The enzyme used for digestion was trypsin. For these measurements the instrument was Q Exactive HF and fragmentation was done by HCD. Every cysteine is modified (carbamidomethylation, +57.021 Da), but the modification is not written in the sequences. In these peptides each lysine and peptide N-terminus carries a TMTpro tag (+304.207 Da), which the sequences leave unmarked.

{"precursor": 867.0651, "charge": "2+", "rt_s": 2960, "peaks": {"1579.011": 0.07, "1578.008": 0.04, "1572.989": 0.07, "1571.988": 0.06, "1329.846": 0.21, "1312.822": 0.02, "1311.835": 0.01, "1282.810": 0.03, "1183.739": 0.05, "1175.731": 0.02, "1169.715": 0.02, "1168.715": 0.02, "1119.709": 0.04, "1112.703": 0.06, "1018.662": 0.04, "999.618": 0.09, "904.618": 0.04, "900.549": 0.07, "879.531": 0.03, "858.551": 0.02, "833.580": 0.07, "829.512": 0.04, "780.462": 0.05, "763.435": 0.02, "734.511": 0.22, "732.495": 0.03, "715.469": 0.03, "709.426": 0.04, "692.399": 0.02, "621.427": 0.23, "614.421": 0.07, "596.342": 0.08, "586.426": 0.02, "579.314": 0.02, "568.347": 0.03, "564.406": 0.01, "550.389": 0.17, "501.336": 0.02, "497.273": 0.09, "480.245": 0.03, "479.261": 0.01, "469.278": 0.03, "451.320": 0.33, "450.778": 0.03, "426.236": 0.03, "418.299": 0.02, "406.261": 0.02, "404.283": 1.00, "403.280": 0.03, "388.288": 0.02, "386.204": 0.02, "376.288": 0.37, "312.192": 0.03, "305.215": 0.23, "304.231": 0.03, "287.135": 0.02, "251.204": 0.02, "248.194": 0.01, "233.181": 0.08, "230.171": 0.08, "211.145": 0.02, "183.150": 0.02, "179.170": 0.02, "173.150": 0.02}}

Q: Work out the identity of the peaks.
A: [(451.32, "y1"), (550.39, "y2"), (621.43, "y3"), (734.51, "y4"), (833.58, "y5"), (904.62, "y6"), (1018.66, "y7"), (1119.71, "y8"), (1329.85, "y10"), (404.28, "b1"), (501.34, "b2"), (614.42, "b3"), (715.47, "b4"), (829.51, "b5"), (900.55, "b6"), (999.62, "b7"), (1112.70, "b8"), (1183.74, "b9"), (1282.81, "b10"), (1311.84, "y10-H2O"), (1312.82, "y10-NH3"), (376.29, "a1"), (586.43, "a3"), (858.55, "precursor-NH3^2"), (183.15, "internal-PL-CO"), (211.15, "internal-PL"), (287.14, "internal-TNA"), (312.19, "internal-PLT"), (386.20, "internal-TNAV"), (426.24, "internal-PLTN"), (497.27, "internal-PLTNA"), (596.34, "internal-PLTNAV"), (305.22, "whole tag")]

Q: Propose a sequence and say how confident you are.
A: {"VPLTNAVLAVK": "99%"}

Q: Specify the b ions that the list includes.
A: b1, b2, b3, b4, b5, b6, b7, b8, b9 and b10.

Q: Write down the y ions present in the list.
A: y1, y2, y3, y4, y5, y6, y7, y8 and y10.